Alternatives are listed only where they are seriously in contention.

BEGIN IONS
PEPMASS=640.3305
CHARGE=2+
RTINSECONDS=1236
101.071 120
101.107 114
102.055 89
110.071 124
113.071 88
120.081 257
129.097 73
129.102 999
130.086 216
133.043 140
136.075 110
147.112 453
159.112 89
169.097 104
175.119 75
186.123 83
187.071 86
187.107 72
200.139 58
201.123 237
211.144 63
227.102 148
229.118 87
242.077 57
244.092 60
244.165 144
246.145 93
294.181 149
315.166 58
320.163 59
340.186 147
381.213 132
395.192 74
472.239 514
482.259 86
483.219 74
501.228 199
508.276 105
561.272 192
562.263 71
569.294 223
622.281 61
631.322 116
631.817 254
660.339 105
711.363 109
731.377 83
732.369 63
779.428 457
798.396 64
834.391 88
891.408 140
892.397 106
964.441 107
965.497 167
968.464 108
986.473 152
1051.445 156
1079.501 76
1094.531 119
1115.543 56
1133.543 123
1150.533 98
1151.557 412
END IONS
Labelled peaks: nothing assigned
Best candidate: unidentified
Measured neutral mass: 1278.646 Da

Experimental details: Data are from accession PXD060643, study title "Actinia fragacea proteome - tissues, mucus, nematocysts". The origin of the sample is Actinia fragacea. Sample details: extract: SDT buffer protein extract, trypsin digest. Proteins were subjected to digestion with trypsin. Note that the instrument was Q Exactive HF.